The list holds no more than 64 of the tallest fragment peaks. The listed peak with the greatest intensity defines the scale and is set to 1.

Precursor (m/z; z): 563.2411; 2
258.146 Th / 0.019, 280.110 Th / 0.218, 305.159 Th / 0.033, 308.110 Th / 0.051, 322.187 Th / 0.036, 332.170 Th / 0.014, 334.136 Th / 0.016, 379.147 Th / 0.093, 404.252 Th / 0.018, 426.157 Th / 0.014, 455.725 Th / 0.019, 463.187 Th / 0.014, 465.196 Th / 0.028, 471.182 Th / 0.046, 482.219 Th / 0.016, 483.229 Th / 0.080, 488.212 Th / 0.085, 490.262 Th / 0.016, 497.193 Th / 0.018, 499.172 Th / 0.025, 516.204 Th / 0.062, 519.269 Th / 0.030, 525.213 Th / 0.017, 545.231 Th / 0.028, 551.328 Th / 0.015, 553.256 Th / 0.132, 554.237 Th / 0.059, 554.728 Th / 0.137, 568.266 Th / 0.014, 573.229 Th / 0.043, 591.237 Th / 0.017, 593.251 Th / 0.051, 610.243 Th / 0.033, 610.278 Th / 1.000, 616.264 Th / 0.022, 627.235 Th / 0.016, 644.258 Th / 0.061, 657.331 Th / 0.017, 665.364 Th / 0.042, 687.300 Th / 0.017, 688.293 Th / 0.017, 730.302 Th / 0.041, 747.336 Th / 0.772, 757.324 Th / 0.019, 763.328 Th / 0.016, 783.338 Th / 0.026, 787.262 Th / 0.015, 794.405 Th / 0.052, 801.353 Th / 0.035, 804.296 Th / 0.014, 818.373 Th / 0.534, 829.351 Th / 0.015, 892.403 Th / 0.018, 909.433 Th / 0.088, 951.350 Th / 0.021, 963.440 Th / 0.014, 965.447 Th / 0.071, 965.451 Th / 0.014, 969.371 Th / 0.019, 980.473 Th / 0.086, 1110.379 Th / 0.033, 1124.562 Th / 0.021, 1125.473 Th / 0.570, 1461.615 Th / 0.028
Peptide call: C[Carbamidomethyl]FAHGAC[Carbamidomethyl]FR, secure, 99%
Modified residues: carbamidomethylation on C1 and carbamidomethylation on C7
Elemental formula: C48H68N16O12S2
Calculated mass: 1124.4644 Da
Explained intensity: 83%
Cleavages seen: 8 of 8
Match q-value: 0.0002
Order not fixed by the main ion series: none
Assigned peaks:
258.146 Th / 0.019 "none", 280.110 Th / 0.218 "a2", 305.159 Th / 0.033 "y2-NH3", 308.110 Th / 0.051 "b2", 322.187 Th / 0.036 "y2", 332.170 Th / 0.014 "none", 334.136 Th / 0.016 "none", 379.147 Th / 0.093 "b3", 404.252 Th / 0.018 "none", 426.157 Th / 0.014 "internal HGAC[Carbamidomethyl]", 455.725 Th / 0.019 "none", 463.187 Th / 0.014 "none", 465.196 Th / 0.028 "y3-NH3", 471.182 Th / 0.046 "none", 482.219 Th / 0.016 "y3", 483.229 Th / 0.080 "y8 2+", 488.212 Th / 0.085 "a4", 490.262 Th / 0.016 "none", 497.193 Th / 0.018 "none", 499.172 Th / 0.025 "none", 516.204 Th / 0.062 "b4", 519.269 Th / 0.030 "none", 525.213 Th / 0.017 "none", 545.231 Th / 0.028 "a5", 551.328 Th / 0.015 "none", 553.256 Th / 0.132 "y4", 554.237 Th / 0.059 "parent-H2O 2+", 554.728 Th / 0.137 "parent-NH3 2+", 568.266 Th / 0.014 "none", 573.229 Th / 0.043 "b5", 591.237 Th / 0.017 "none", 593.251 Th / 0.051 "y5-NH3", 610.243 Th / 0.033 "none", 610.278 Th / 1.000 "y5", 616.264 Th / 0.022 "a6", 627.235 Th / 0.016 "none", 644.258 Th / 0.061 "b6", 657.331 Th / 0.017 "none", 665.364 Th / 0.042 "none", 687.300 Th / 0.017 "none", 688.293 Th / 0.017 "none", 730.302 Th / 0.041 "y6-NH3", 747.336 Th / 0.772 "y6", 757.324 Th / 0.019 "none", 763.328 Th / 0.016 "none", 783.338 Th / 0.026 "none", 787.262 Th / 0.015 "none", 794.405 Th / 0.052 "none", 801.353 Th / 0.035 "y7-NH3", 804.296 Th / 0.014 "b7", 818.373 Th / 0.534 "y7", 829.351 Th / 0.015 "none", 892.403 Th / 0.018 "none", 909.433 Th / 0.088 "none", 951.350 Th / 0.021 "b8", 963.440 Th / 0.014 "none", 965.447 Th / 0.071 "y8", 965.451 Th / 0.014 "none", 969.371 Th / 0.019 "none", 980.473 Th / 0.086 "none", 1110.379 Th / 0.033 "none", 1124.562 Th / 0.021 "none", 1125.473 Th / 0.570 "parent", 1461.615 Th / 0.028 "none"

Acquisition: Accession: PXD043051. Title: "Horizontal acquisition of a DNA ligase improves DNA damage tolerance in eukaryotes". Taxon: Adineta vaga. Conditions of this sample: material: whole animal soluble protein extract. The peptides result from digestion with trypsin. Acquired on timsTOF Pro.